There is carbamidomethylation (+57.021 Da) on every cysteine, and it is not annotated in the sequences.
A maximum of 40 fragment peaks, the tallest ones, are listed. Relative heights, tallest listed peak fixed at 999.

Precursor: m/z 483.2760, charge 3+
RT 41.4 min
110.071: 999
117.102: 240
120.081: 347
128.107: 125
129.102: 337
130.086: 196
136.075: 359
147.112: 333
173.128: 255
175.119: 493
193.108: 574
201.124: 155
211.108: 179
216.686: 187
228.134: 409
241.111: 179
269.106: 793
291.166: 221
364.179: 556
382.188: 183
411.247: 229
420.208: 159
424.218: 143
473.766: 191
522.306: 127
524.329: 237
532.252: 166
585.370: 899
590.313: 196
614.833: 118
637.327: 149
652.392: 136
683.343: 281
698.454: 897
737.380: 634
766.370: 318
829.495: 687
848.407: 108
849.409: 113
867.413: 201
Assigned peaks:
m/z 110.071: immonium H
m/z 175.119: y1
m/z 683.343: b5
m/z 524.329: y4
m/z 411.247: y3
m/z 652.392: y5
m/z 128.107: a1
Shortlist:
1. [Acetyl]-LRQENLQLVHR (prob. 35%)
2. another sequence or form (prob. 65%)
Neutral mass: 1446.806 Da

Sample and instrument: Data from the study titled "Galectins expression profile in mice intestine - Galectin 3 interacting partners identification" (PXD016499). organism=Mus musculus. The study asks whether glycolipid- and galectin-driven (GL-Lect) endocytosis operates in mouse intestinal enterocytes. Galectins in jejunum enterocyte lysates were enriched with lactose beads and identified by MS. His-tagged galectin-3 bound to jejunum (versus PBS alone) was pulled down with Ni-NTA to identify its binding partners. Recorded for this sample: strain: C57BL/6; material: jejunum enterocytes. Proteolysis: trypsin. Fragmentation method: HCD.